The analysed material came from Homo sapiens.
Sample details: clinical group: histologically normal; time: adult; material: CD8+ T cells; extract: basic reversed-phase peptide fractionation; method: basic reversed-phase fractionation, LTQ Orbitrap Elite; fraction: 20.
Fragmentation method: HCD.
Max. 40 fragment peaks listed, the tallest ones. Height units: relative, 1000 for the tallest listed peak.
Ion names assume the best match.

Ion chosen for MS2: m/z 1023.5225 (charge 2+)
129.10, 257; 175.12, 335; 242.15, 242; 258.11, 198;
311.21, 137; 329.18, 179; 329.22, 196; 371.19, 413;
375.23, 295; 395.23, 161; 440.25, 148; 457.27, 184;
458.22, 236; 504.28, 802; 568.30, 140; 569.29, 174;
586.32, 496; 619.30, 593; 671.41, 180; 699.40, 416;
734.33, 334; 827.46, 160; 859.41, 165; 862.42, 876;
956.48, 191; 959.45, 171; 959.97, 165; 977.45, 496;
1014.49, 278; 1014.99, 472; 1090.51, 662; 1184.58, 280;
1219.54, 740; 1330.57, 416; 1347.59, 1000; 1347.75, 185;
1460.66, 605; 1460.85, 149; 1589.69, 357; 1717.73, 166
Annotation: 862.42 -> y7, 504.28 -> y4, 619.30 -> y5, 977.45 -> y8, 586.32 -> b5, 699.40 -> b6, 371.19 -> int. IQE, 175.12 -> y1, 734.33 -> y6, 375.23 -> y3, 242.15 -> int. IQ, 458.22 -> int. SIQE, 258.11 -> int. QE, 329.22 -> b3, 457.27 -> b4, 671.41 -> a6, 329.18 -> int. SIQ, 569.29 -> b5-NH3, 859.41 -> y14++, 827.46 -> b7, 440.25 -> b4-NH3, 568.30 -> b5-H2O, 311.21 -> b3-H2O
Potential peptides:
#1 KSIQEIQELDKDDESLR (prob. 99%)
Modifications: none
Formula: C85H144N24O34
Error: +1.4 ppm
Share of listed intensity explained: 54%
Protein's organism: Homo sapiens